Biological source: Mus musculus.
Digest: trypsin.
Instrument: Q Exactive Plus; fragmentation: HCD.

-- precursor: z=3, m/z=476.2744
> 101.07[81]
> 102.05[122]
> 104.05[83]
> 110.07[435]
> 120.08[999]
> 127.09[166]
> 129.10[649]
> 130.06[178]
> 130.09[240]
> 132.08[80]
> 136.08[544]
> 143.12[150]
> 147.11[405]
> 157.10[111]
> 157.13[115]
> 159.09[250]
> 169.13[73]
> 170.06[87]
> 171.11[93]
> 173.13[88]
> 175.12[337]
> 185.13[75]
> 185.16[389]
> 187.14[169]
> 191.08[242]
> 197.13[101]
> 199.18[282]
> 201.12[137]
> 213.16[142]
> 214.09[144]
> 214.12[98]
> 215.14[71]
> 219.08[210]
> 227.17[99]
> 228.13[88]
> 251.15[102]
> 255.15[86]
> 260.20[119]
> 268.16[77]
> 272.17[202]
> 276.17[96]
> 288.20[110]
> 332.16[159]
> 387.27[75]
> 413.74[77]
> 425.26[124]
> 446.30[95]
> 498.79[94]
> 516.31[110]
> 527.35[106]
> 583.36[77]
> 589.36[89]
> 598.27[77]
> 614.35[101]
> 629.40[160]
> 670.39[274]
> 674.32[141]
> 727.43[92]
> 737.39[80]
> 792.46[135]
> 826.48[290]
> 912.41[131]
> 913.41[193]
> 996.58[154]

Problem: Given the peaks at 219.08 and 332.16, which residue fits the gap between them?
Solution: The interval measures 113.08 and matches leucine or isoleucine (L/I), residue mass 113.08.

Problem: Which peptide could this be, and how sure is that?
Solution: M[+15.9949]ALVGLGVSHSVLK, 0.99

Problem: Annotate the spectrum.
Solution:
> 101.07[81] [unassigned]
> 102.05[122] [unassigned]
> 104.05[83] [immonium M]
> 110.07[435] [immonium H]
> 120.08[999] [unassigned]
> 127.09[166] [unassigned]
> 129.10[649] [y1-H2O+]
> 130.06[178] [unassigned]
> 130.09[240] [y1-NH3+]
> 132.08[80] [unassigned]
> 136.08[544] [unassigned]
> 143.12[150] [unassigned]
> 147.11[405] [y1+]
> 157.10[111] [unassigned]
> 157.13[115] [unassigned]
> 159.09[250] [unassigned]
> 169.13[73] [unassigned]
> 170.06[87] [unassigned]
> 171.11[93] [unassigned]
> 173.13[88] [unassigned]
> 175.12[337] [unassigned]
> 185.13[75] [unassigned]
> 185.16[389] [unassigned]
> 187.14[169] [unassigned]
> 191.08[242] [a2+]
> 197.13[101] [unassigned]
> 199.18[282] [unassigned]
> 201.12[137] [unassigned]
> 213.16[142] [unassigned]
> 214.09[144] [unassigned]
> 214.12[98] [unassigned]
> 215.14[71] [y4-NH3++]
> 219.08[210] [b2+]
> 227.17[99] [unassigned]
> 228.13[88] [int GLG]
> 251.15[102] [unassigned]
> 255.15[86] [unassigned]
> 260.20[119] [y2+]
> 268.16[77] [b3-CH4SO+]
> 272.17[202] [unassigned]
> 276.17[96] [unassigned]
> 288.20[110] [unassigned]
> 332.16[159] [b3+]
> 387.27[75] [unassigned]
> 413.74[77] [y8++]
> 425.26[124] [unassigned]
> 446.30[95] [y4+]
> 498.79[94] [y10++]
> 516.31[110] [unassigned]
> 527.35[106] [unassigned]
> 583.36[77] [y5+]
> 589.36[89] [unassigned]
> 598.27[77] [unassigned]
> 614.35[101] [unassigned]
> 629.40[160] [unassigned]
> 670.39[274] [y6+]
> 674.32[141] [unassigned]
> 727.43[92] [unassigned]
> 737.39[80] [unassigned]
> 792.46[135] [unassigned]
> 826.48[290] [y8+]
> 912.41[131] [unassigned]
> 913.41[193] [unassigned]
> 996.58[154] [y10+]

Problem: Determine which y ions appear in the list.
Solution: y1, y2, y4, y5, y6, y8 and y10.

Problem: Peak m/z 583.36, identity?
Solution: It is y5+ at m/z 583.36: the last 5 residues (HSVLK), charge 1+.

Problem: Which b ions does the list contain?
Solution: b2 and b3.

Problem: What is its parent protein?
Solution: Cytochrome b-c1 complex subunit 2, mitochondrial (Uqcrc2, Q9DB77), residues 218 to 231.